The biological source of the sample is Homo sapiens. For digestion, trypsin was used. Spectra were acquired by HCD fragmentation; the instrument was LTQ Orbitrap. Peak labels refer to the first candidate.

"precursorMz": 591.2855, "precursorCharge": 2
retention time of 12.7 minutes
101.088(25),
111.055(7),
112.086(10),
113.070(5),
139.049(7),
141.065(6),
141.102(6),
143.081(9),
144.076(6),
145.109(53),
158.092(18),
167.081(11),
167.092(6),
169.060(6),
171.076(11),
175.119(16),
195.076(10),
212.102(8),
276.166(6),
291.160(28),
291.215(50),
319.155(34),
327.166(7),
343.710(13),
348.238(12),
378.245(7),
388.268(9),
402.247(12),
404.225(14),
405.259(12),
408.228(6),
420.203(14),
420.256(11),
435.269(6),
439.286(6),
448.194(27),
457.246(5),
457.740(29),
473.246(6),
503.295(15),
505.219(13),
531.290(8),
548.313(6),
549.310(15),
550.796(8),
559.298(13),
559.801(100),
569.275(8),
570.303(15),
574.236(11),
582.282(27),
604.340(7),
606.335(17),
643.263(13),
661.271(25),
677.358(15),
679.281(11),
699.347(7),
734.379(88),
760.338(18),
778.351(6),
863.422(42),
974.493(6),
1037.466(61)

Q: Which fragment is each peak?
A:
112.086,immonium R-NH3
145.109,cleaved tag
158.092,y1-NH3
175.119,y1
276.166,y2
291.160,a1
319.155,b1
404.225,y3
420.203,a2
448.194,b2
503.295,y4
505.219,b3
574.236,b4-H2O
582.282,parent-H2O^2
661.271,b5-H2O
677.358,y6
679.281,b5
734.379,y7
760.338,b6-H2O
778.351,b6
863.422,y8

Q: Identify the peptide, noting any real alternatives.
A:
* (+144.10)-C(+71.04)EGSSVQTR: 0.90